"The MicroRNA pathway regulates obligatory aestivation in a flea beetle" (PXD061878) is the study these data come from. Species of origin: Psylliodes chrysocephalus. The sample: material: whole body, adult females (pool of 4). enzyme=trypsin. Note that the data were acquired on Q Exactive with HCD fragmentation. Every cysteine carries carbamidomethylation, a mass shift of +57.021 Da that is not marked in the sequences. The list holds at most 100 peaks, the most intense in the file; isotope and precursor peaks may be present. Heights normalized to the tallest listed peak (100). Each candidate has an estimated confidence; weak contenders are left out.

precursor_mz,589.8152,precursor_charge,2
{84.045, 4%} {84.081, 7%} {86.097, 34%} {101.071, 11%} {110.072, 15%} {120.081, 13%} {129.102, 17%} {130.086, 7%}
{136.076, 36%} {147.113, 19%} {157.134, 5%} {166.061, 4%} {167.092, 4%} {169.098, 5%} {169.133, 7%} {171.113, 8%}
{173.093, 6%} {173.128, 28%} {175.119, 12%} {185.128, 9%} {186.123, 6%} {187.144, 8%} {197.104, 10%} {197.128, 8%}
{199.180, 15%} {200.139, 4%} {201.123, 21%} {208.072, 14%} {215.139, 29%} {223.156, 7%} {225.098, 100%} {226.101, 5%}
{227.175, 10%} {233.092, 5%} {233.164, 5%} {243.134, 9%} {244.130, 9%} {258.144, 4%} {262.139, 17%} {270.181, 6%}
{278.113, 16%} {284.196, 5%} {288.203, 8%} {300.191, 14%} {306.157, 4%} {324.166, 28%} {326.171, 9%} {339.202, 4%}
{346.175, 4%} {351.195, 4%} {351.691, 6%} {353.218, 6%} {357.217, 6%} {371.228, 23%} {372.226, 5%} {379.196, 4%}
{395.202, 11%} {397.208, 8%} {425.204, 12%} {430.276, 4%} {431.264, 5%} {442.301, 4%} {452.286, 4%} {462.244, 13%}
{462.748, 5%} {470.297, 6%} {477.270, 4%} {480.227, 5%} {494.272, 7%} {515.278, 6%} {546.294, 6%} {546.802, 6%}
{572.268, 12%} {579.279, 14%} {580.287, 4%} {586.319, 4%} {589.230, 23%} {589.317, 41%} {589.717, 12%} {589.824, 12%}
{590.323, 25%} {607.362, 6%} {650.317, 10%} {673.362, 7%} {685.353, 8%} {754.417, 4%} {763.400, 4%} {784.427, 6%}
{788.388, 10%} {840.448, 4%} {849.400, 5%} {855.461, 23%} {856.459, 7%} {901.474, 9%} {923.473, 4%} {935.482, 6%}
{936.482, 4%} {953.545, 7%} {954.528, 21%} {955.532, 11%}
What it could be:
1. SHVAVLFYDK 99%
Mods: none
Theoretical neutral mass: 1177.6132 Da
Precursor mass error: +2.3 ppm
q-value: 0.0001
Source protein: Thioredoxin domain-containing protein (PSYICH_LOCUS13822, A0A9P0DBS1)
Observed mass: 1177.616 Da
Residues whose order the peaks leave open: none
Labelled peaks: 147.113 [y1], 262.139 [y2], 425.204 [y3], 572.268 [y4], 685.353 [y5], 784.427 [y6], 855.461 [y7], 954.528 [y8], 546.294 [y9²⁺], 225.098 [b2], 324.166 [b3], 395.202 [b4], 494.272 [b5], 607.362 [b6], 754.417 [b7], 129.102 [y1-H2O], 130.086 [y1-NH3], 244.130 [y2-H2O], 306.157 [b3-H2O], 197.104 [a2], 171.113 [internal VA], 270.181 [internal VAV], 284.196 [internal AVL], 431.264 [internal AVLF], 84.081 [K-NH3 immonium], 86.097 [L/I immonium], 110.072 [H immonium], 120.081 [F immonium], 136.076 [Y immonium], 226.101 [b2 13C], 856.459 [y7 13C], 955.532 [y8 13C]